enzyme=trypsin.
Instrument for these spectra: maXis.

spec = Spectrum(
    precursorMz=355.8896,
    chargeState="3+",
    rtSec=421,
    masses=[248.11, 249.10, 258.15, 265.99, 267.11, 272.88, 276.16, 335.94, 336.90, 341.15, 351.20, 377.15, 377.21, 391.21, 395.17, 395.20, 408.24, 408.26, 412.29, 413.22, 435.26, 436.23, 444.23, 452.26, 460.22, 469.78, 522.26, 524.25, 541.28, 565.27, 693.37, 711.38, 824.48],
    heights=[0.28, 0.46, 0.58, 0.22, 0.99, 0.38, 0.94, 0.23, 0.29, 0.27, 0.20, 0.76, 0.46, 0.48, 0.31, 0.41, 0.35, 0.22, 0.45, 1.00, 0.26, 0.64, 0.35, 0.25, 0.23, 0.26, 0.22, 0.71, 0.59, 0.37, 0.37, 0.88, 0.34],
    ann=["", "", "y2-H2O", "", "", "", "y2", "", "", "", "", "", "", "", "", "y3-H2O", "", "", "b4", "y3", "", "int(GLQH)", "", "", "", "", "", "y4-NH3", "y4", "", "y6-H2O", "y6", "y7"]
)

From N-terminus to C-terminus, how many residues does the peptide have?
Residues: 9.

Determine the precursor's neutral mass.
By the relation M = (m/z − 1.00728) × 3, M is 1064.647 Da.

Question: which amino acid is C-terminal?
Lysine, symbol K.

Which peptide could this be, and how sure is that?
{"KILGLQHEK": 0.98}

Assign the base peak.
m/z 413.22 is y3: the last 3 residues (HEK), charge 1+.

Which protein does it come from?
DNA topoisomerase 2 (LOC123401725, A0A8I6YCV4), residues 508 to 516.